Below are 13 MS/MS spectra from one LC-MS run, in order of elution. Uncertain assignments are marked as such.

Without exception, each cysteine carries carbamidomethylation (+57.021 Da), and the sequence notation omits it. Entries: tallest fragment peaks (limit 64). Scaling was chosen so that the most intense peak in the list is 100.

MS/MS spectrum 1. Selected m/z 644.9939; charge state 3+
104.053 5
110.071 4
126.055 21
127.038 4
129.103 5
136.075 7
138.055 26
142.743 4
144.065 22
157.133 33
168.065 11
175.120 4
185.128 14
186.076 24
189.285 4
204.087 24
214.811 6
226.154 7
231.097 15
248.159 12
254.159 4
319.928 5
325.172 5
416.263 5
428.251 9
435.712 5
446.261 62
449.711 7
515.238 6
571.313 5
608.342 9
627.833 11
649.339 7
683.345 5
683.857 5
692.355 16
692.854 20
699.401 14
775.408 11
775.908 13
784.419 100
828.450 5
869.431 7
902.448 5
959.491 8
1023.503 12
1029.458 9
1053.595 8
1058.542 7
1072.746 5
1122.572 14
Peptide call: ALENSPKEPGVPTTK and O-linked sugar of composition HexNAc1Hex1 (+365.132 Da), position not fixed by the fragments, very likely
Fragment assignments:
* 129.103 = y1-H2O
* 138.055 = oxonium HexNAc fragment
* 144.065 = oxonium HexNAc fragment
* 157.133 = a2
* 168.065 = oxonium HexNAc-2H2O
* 185.128 = b2
* 186.076 = oxonium HexNAc-H2O
* 204.087 = oxonium HexNAc
* 226.154 = internal-PK
* 248.159 = y2
* 428.251 = y4-H2O
* 446.261 = y4
* 515.238 = b5
* 608.342 = internal-PKEPGV
* 627.833 = y12 2+
* 683.345 = y13-H2O 2+
* 692.355 = y13 2+
* 692.854 = y13 2+ iso1
* 699.401 = y7
* 784.419 = Y0 2+
* 828.450 = y8
* 869.431 = b8
* 1023.503 = b10
* 1053.595 = y10
* 1122.572 = b11

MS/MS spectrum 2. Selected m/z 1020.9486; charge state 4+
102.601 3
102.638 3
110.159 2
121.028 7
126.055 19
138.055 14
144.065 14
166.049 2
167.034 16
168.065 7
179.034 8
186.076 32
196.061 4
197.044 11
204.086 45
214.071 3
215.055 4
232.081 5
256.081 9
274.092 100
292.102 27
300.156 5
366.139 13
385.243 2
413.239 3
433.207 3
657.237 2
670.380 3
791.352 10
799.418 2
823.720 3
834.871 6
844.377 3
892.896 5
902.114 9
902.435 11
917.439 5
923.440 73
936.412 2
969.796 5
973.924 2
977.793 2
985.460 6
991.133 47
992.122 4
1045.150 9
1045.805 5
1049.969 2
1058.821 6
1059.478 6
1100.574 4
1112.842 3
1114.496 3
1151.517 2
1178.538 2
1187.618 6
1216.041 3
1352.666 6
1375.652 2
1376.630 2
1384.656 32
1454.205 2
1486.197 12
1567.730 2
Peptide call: unidentified

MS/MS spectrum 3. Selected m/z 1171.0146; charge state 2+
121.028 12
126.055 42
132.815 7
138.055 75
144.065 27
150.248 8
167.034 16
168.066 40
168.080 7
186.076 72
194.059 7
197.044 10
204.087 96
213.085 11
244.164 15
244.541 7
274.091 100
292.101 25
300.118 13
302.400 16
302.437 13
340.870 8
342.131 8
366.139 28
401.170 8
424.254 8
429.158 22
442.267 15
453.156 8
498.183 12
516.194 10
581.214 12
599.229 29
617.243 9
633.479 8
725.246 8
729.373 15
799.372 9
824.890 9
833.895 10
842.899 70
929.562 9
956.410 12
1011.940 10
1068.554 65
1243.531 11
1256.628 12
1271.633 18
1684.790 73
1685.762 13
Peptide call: SPDESTPELSAEPTPK with O-linked sugar of composition HexNAc1Hex1NeuAc1 (+656.228 Da) (unlocalised), very likely
Fragment assignments:
* 138.055 = oxonium HexNAc fragment
* 144.065 = oxonium HexNAc fragment
* 168.066 = oxonium HexNAc-2H2O
* 186.076 = oxonium HexNAc-H2O
* 204.087 = oxonium HexNAc
* 213.085 = internal-PD
* 244.164 = y2
* 274.091 = oxonium NeuAc-H2O
* 292.101 = oxonium NeuAc
* 300.118 = b3
* 342.131 = internal-PDE
* 366.139 = oxonium HexHexNAc
* 424.254 = y4-H2O
* 429.158 = b4
* 442.267 = y4
* 498.183 = b5-H2O
* 516.194 = b5
* 599.229 = b6-H2O
* 617.243 = b6
* 729.373 = y7
* 799.372 = y15 2+
* 842.899 = Y0 2+
* 956.410 = b9
* 1068.554 = y10
* 1243.531 = b12
* 1256.628 = y12
* 1684.790 = Y0

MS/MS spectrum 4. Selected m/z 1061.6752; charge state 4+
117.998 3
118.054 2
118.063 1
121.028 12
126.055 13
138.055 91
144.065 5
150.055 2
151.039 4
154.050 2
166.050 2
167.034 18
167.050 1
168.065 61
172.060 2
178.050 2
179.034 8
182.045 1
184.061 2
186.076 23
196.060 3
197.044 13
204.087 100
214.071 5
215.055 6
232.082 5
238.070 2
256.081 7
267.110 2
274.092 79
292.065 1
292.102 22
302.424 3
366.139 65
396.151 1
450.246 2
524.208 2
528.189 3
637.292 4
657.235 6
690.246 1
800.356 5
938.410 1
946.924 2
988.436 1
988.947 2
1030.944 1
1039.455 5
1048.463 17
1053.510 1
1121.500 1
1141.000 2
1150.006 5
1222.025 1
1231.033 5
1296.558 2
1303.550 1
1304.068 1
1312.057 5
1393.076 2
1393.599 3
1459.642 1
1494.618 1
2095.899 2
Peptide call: EHEGAIYPDN(+2350.83)TTDFQR, very likely
Fragment assignments:
* 138.055 = oxonium HexNAc fragment
* 144.065 = oxonium HexNAc fragment
* 168.065 = oxonium HexNAc-2H2O
* 186.076 = oxonium HexNAc-H2O
* 204.087 = oxonium HexNAc
* 267.110 = b2
* 274.092 = oxonium NeuAc-H2O
* 292.102 = oxonium NeuAc
* 366.139 = oxonium HexHexNAc
* 396.151 = b3
* 450.246 = y3
* 524.208 = b5
* 528.189 = oxonium Hex2HexNAc
* 637.292 = b6
* 657.235 = oxonium HexHexNAcNeuAc
* 800.356 = b7
* 946.924 = Y0 2+
* 1048.463 = Y1 2+
* 1121.500 = Y1+Fuc 2+
* 1150.006 = Y2 2+
* 1231.033 = Y3 2+
* 1312.057 = Y4 2+
* 1393.076 = Y5 2+
* 2095.899 = Y1

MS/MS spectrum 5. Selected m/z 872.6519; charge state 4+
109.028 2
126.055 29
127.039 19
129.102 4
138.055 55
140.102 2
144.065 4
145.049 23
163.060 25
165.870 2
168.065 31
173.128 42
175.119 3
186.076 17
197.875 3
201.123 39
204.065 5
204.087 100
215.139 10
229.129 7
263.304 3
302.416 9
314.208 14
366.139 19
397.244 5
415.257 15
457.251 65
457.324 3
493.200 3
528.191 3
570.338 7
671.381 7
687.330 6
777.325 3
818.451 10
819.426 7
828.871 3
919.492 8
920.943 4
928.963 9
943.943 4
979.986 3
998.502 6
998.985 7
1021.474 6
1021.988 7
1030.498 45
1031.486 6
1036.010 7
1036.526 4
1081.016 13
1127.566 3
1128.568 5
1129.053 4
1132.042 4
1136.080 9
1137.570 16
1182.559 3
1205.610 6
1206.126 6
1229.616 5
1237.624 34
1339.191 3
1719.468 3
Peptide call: TVLTPATNHM(+15.99)GN(+1216.42)VTFTIPANR, very likely
Fragment assignments:
* 138.055 = oxonium HexNAc fragment
* 144.065 = oxonium HexNAc fragment
* 168.065 = oxonium HexNAc-2H2O
* 173.128 = a2
* 175.119 = y1
* 186.076 = oxonium HexNAc-H2O
* 201.123 = b2
* 204.087 = oxonium HexNAc
* 215.139 = internal-LT
* 229.129 = y4 2+
* 314.208 = b3
* 366.139 = oxonium HexHexNAc
* 397.244 = b4-H2O
* 415.257 = b4
* 457.251 = y4
* 528.191 = oxonium Hex2HexNAc
* 570.338 = y5
* 671.381 = y6
* 818.451 = y7
* 919.492 = y8
* 928.963 = y17 2+
* 1036.010 = y19 2+
* 1136.080 = Y0 2+
* 1237.624 = Y1 2+

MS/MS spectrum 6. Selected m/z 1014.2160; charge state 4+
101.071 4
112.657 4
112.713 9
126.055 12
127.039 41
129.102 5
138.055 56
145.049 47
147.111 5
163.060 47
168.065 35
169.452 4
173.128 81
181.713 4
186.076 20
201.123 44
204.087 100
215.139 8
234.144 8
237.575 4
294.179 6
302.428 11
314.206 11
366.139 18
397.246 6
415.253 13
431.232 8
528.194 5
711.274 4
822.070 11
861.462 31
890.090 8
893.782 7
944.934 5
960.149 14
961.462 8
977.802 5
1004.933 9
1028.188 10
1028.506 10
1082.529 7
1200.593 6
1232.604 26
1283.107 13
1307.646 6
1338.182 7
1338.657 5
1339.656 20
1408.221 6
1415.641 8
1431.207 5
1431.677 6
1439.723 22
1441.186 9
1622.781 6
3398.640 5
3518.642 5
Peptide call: TVLTPATNHM(+15.99)GN(+1378.48)VTFTIPANREFK, very likely
Fragment assignments:
* 129.102 = y1-H2O
* 138.055 = oxonium HexNAc fragment
* 147.111 = y1
* 168.065 = oxonium HexNAc-2H2O
* 173.128 = a2
* 186.076 = oxonium HexNAc-H2O
* 201.123 = b2
* 204.087 = oxonium HexNAc
* 215.139 = internal-LT
* 294.179 = y2
* 314.206 = b3
* 366.139 = oxonium HexHexNAc
* 397.246 = b4-H2O
* 415.253 = b4
* 431.232 = y7 2+
* 528.194 = oxonium Hex2HexNAc
* 861.462 = y7
* 960.149 = Y1 3+
* 1082.529 = b10
* 1338.182 = Y0 2+
* 1439.723 = Y1 2+

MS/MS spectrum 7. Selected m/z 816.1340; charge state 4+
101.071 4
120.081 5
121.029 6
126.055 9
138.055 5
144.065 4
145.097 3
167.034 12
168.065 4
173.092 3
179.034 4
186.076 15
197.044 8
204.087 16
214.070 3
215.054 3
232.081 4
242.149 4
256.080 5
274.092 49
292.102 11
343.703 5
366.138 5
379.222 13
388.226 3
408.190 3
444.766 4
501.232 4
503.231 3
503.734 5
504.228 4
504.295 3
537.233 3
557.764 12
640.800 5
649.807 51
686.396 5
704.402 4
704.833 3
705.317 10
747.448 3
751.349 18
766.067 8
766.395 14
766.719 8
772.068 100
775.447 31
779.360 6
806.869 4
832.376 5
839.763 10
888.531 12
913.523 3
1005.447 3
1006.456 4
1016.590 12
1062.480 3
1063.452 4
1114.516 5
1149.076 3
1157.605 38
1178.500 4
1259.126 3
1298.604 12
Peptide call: not identified

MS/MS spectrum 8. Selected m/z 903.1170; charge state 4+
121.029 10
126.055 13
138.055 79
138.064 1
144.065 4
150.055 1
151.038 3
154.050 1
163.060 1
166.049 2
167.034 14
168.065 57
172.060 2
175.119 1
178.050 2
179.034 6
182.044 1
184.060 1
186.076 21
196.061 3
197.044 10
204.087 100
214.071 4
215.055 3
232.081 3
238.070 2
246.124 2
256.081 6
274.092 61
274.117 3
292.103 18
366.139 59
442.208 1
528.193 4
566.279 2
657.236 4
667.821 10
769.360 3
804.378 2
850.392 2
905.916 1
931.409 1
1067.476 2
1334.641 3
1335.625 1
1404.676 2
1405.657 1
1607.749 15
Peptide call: SWPAVGN(+2204.77)CSSALR, very likely
Fragment assignments:
* 138.055 = oxonium HexNAc fragment
* 144.065 = oxonium HexNAc fragment
* 168.065 = oxonium HexNAc-2H2O
* 175.119 = y1
* 186.076 = oxonium HexNAc-H2O
* 204.087 = oxonium HexNAc
* 246.124 = a2
* 274.092 = oxonium NeuAc-H2O
* 274.117 = b2
* 292.103 = oxonium NeuAc
* 366.139 = oxonium HexHexNAc
* 442.208 = b4
* 528.193 = oxonium Hex2HexNAc
* 566.279 = y11 2+
* 657.236 = oxonium HexHexNAcNeuAc
* 804.378 = Y1 2+
* 905.916 = Y2 2+
* 1404.676 = Y0
* 1607.749 = Y1

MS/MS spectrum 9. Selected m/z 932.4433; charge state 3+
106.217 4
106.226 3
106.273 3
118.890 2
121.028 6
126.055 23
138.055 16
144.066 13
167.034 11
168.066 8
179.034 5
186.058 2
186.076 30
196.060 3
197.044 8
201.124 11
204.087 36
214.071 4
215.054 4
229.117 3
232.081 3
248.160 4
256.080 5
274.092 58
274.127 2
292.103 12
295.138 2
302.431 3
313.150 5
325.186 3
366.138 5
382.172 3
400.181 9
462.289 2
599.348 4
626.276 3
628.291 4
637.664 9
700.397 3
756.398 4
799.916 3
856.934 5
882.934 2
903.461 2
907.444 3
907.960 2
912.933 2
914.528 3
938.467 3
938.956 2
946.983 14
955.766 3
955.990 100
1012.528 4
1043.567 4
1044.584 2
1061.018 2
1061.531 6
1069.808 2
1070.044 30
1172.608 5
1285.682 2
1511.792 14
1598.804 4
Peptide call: DIPTNSPELEETLTHTITK and O-linked sugar of composition HexNAc1Hex1NeuAc1 (+656.228 Da), position not fixed by the fragments, very likely
Fragment assignments:
* 138.055 = oxonium HexNAc fragment
* 144.066 = oxonium HexNAc fragment
* 168.066 = oxonium HexNAc-2H2O
* 186.076 = oxonium HexNAc-H2O
* 201.124 = a2
* 204.087 = oxonium HexNAc
* 229.117 = b2
* 248.160 = y2
* 274.092 = oxonium NeuAc-H2O
* 292.103 = oxonium NeuAc
* 295.138 = internal-PTN-H2O
* 313.150 = internal-PTN
* 366.138 = oxonium HexHexNAc
* 400.181 = internal-PTNS
* 462.289 = y4
* 599.348 = y5
* 626.276 = internal-PTNSPE
* 628.291 = b6
* 700.397 = y6
* 756.398 = y13 2+
* 799.916 = y14 2+
* 856.934 = y15 2+
* 914.528 = y8
* 946.983 = y17-H2O 2+
* 955.990 = y17 2+
* 1012.528 = y18 2+
* 1043.567 = y9
* 1070.044 = Y0 2+
* 1172.608 = y10
* 1285.682 = y11
* 1511.792 = y13
* 1598.804 = y14

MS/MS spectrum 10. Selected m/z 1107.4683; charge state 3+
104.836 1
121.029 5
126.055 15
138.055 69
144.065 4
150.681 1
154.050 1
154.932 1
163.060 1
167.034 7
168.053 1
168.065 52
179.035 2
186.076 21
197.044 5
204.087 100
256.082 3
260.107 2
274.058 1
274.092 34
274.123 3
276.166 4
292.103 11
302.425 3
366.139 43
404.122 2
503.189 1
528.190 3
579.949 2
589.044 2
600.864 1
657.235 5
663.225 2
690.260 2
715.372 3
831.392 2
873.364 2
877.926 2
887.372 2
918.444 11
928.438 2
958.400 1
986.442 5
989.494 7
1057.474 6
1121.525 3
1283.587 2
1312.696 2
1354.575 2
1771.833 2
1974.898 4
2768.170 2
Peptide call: VCQDCPLLAPLN(+1548.54)DTR, very likely
Fragment assignments:
* 138.055 = oxonium HexNAc fragment
* 144.065 = oxonium HexNAc fragment
* 168.065 = oxonium HexNAc-2H2O
* 186.076 = oxonium HexNAc-H2O
* 204.087 = oxonium HexNAc
* 260.107 = b2
* 274.092 = oxonium NeuAc-H2O
* 276.166 = y2
* 292.103 = oxonium NeuAc
* 366.139 = oxonium HexHexNAc
* 404.122 = internal-CQD
* 503.189 = b4
* 528.190 = oxonium Hex2HexNAc
* 657.235 = oxonium HexHexNAcNeuAc
* 663.225 = b5
* 715.372 = y6
* 873.364 = b7
* 986.442 = b8
* 1057.474 = b9
* 1771.833 = Y0
* 1974.898 = Y1

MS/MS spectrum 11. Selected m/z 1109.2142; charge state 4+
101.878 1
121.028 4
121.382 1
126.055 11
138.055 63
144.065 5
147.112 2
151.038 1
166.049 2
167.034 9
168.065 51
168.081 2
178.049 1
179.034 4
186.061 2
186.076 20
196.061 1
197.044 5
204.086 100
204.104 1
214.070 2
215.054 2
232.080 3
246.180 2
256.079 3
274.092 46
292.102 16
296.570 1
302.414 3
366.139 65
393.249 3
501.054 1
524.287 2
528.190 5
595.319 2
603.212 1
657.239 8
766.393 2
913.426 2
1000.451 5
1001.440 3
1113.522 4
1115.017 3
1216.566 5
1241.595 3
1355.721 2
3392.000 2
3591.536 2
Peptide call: TLN(+2204.77)QSSDELQLSM(+15.99)GNAMFVK, very likely
Fragment assignments:
* 138.055 = oxonium HexNAc fragment
* 144.065 = oxonium HexNAc fragment
* 147.112 = y1
* 168.065 = oxonium HexNAc-2H2O
* 186.076 = oxonium HexNAc-H2O
* 204.086 = oxonium HexNAc
* 246.180 = y2
* 274.092 = oxonium NeuAc-H2O
* 292.102 = oxonium NeuAc
* 366.139 = oxonium HexHexNAc
* 393.249 = y3
* 524.287 = y4
* 528.190 = oxonium Hex2HexNAc
* 595.319 = y5
* 657.239 = oxonium HexHexNAcNeuAc
* 766.393 = y7
* 913.426 = y8
* 1000.451 = y9
* 1113.522 = y10
* 1115.017 = Y0 2+
* 1216.566 = Y1 2+
* 1241.595 = y11

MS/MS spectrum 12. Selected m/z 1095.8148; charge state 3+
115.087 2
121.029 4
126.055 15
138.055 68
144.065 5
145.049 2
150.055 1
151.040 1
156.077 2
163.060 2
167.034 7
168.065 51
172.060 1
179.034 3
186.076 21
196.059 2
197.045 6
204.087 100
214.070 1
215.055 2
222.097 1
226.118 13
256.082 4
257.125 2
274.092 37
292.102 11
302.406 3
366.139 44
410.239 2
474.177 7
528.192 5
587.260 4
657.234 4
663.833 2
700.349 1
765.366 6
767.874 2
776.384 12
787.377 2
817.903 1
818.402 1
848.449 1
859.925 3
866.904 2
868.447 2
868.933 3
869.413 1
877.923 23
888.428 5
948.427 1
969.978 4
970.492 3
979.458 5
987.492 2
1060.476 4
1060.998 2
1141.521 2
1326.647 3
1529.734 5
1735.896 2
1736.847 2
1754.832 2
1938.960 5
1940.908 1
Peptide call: ALPQPQN(+1548.54)VTSLLGCTH at M+1, very likely
Fragment assignments:
* 138.055 = oxonium HexNAc fragment
* 144.065 = oxonium HexNAc fragment
* 156.077 = y1
* 168.065 = oxonium HexNAc-2H2O
* 186.076 = oxonium HexNAc-H2O
* 204.087 = oxonium HexNAc
* 226.118 = internal-PQ
* 257.125 = y2
* 274.092 = oxonium NeuAc-H2O
* 292.102 = oxonium NeuAc
* 366.139 = oxonium HexHexNAc
* 410.239 = b4
* 474.177 = y4
* 528.192 = oxonium Hex2HexNAc
* 587.260 = y5
* 657.234 = oxonium HexHexNAcNeuAc
* 663.833 = y12 2+
* 700.349 = y6
* 767.874 = y14-NH3 2+
* 776.384 = y14 2+
* 787.377 = y7
* 868.447 = Y0 2+
* 888.428 = y8
* 969.978 = Y1 2+
* 987.492 = y9
* 1326.647 = y12
* 1735.896 = Y0
* 1938.960 = Y1

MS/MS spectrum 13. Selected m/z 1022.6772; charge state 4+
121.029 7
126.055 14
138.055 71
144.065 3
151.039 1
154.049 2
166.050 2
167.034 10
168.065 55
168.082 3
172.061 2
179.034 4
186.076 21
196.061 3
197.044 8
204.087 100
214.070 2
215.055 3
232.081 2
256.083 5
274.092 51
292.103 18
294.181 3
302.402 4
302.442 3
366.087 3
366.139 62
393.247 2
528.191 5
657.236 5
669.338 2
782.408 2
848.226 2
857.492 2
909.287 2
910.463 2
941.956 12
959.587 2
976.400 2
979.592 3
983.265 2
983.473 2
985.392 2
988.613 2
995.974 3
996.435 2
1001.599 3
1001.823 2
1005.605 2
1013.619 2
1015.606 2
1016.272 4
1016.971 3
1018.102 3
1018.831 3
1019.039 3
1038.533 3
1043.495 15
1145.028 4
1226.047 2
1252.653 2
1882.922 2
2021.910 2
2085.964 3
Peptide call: LGACN(+2204.77)DTLQQLM(+15.99)EVFK, very likely
Fragment assignments:
* 138.055 = oxonium HexNAc fragment
* 144.065 = oxonium HexNAc fragment
* 168.065 = oxonium HexNAc-2H2O
* 186.076 = oxonium HexNAc-H2O
* 204.087 = oxonium HexNAc
* 274.092 = oxonium NeuAc-H2O
* 292.103 = oxonium NeuAc
* 294.181 = y2
* 366.139 = oxonium HexHexNAc
* 393.247 = y3
* 528.191 = oxonium Hex2HexNAc
* 657.236 = oxonium HexHexNAcNeuAc
* 669.338 = y5
* 782.408 = y6
* 910.463 = y7
* 941.956 = Y0 2+
* 1038.533 = y8
* 1043.495 = Y1 2+
* 1145.028 = Y2 2+
* 1226.047 = Y3 2+
* 1252.653 = y10
* 1882.922 = Y0
* 2085.964 = Y1

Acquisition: The analysed material came from Homo sapiens. Experimental condition: material: synovial fluid; clinical group: knee osteoarthritis. Peptides were produced with trypsin as the protease. Acquisition: HCD on Q Exactive HF-X.